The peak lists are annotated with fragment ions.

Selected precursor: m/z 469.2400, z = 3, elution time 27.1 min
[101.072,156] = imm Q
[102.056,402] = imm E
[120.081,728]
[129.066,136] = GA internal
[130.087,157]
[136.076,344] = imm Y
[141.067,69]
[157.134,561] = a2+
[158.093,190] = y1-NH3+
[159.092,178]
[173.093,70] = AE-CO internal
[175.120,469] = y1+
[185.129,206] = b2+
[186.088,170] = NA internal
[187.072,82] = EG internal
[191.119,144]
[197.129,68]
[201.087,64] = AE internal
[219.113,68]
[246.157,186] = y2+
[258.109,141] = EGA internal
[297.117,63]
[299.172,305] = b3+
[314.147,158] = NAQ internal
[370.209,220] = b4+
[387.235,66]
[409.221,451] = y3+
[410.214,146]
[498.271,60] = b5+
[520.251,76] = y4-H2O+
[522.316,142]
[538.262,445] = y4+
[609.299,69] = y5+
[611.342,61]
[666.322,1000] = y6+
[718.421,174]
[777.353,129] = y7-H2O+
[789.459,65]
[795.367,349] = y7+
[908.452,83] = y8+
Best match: ALNAQLEGAEYAR, near certain, 99%
PTMs: none; Molecular formula: C60H96N18O21; Calculated mass: 1404.6997 Da; Precursor mass error: -1.1 ppm; Protein's organism: Sordaria macrospora

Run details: The sample comes from Sordaria macrospora. Mycelium (liquid SWG, 4 days) or ascospores (solid SWG, 9-12 days) ground in liquid nitrogen, lysed; 12% SDS-PAGE lanes cut into 6 slices, in-gel digestion, C18 STAGE tips; nanoLC C18 on Q Exactive HF, data-dependent top-10 HCD. Experimental condition: genotype: wild type; medium: SWG medium. Protease for the digest: trypsin. Acquired on Q Exactive HF with HCD.